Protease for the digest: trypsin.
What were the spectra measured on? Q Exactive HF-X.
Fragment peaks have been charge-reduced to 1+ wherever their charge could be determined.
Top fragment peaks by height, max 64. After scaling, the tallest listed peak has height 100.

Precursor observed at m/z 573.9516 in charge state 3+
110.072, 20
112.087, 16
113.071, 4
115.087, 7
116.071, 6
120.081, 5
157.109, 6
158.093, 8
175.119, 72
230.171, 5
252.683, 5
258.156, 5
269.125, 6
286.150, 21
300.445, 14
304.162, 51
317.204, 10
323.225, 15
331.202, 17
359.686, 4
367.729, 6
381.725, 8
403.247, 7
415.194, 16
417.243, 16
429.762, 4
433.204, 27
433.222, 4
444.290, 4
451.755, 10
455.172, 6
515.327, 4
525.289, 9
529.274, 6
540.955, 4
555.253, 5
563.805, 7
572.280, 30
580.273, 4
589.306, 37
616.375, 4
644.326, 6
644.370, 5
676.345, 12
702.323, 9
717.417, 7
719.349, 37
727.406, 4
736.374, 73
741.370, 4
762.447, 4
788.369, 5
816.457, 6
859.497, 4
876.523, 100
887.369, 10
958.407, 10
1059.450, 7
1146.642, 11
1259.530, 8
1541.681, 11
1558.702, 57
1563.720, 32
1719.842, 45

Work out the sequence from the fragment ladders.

The precursor ion at m/z 573.9516 carries charge 3+, so its neutral mass is 1718.833 Da.

y-ion ladder, read starting at the C-terminus, from H2O plus a proton (19.018):
y1 175.119: +156.101 = R
y2 304.162: +129.043 = E
y3 433.204: +129.042 = E
y4 589.306: +156.102 = R
y5 736.374: +147.068 = F
y6 887.369: +150.995 = C(+47.98)
y7 958.407: +71.038 = A
y8 1059.450: +101.043 = T
y10 1259.530: +200.080 = a gap that may be A + E (this step gives no order)
Spacing between the final y ion and MH+: 460.31 = R with the terminal +304.21

Partial sequence: [TMTpro]-R{200.080}TAC[Trioxidation]FREER.

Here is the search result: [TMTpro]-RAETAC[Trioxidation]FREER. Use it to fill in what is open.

Gap 200.080 -> AE (200.080)
Whole peptide: calculated 1718.833 Da, measured 1718.833.

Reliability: 90%
Fragment annotation: 112.087 R-NH3 immonium; 120.081 F immonium; 157.109 y1-H2O; 158.093 y1-NH3; 175.119 y1; 286.150 y2-H2O; 304.162 y2; 331.202 b3++; 359.686 y5-H2O++; 381.725 b4++; 415.194 y3-H2O; 417.243 b5++; 433.204 y3; 433.222 internal-FRE; 455.172 internal-C[Trioxidation]FR; 515.327 b2-NH3; 572.280 y4-NH3; 589.306 y4; 644.326 b8++; 644.370 b3-NH3; 719.349 y5-NH3; 736.374 y5; 762.447 b4; 816.457 b5-NH3; 887.369 y6; 958.407 y7; 1059.450 y8; 1259.530 y10; 1719.842 p